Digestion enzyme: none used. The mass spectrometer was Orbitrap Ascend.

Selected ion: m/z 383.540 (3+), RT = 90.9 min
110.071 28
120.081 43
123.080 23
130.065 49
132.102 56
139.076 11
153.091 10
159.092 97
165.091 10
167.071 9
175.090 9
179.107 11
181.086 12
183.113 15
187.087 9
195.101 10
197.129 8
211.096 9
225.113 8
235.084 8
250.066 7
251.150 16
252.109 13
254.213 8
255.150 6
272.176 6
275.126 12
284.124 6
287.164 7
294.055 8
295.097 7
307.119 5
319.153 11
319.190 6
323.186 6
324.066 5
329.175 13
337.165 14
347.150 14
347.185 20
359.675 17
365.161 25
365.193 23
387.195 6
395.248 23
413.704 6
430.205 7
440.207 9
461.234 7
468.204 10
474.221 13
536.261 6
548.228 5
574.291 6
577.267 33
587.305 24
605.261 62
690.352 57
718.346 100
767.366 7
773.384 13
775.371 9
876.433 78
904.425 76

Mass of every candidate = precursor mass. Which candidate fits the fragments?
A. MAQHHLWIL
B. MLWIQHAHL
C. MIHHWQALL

MAQHHLWIL (A). A count of matched b and y ions gives 6 for A, 1 for B and 2 for C.

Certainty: very high, 98%
Fragment annotation: 132.102 [y1], 468.204 [b4], 605.261 [b5], 718.346 [b6], 359.675 [b6^2], 904.425 [b7], 175.090 [a2], 440.207 [a4], 577.267 [a5], 690.352 [a6], 876.433 [a7], 337.165 [internal-AQH], 474.221 [internal-AQHH], 574.291 [internal-HHLW], 110.071 [imm(H)], 159.092 [imm(W)]